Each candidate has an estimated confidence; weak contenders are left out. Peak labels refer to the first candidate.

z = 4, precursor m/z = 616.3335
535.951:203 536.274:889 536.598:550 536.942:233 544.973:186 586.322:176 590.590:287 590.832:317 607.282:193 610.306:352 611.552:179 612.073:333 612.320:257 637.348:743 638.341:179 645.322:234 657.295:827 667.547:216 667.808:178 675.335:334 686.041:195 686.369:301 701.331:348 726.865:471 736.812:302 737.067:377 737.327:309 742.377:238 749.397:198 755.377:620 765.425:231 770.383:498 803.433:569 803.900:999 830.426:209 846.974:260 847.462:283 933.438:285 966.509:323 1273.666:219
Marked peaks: b6 657.295 | y11^2 637.348 | y7 803.433 | b7 770.383 | y6 675.335 | prec-NH3^4 612.073 | y8 966.509 | b8 933.438 | y14^2 846.974 | prec-NH3^4+i 612.320 | y11 1273.666 | b10-H2O^2 586.322
Candidate sequences:
* SRPDSNIYKKPPIYKQRESVG	90%
Precursor mass error: -1.2 ppm; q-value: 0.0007; Protein: Dematin (DMTN, Q08495); Organism: Homo sapiens; Precursor neutral mass: 2461.305 Da

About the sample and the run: Source organism: Homo sapiens. Sample conditions: material: blood serum; clinical group: healthy; extract: endogenous peptides (below 10 kDa ultrafiltrate, C18 desalted). Digestion enzyme: none used. What were the spectra measured on? Q Exactive HF.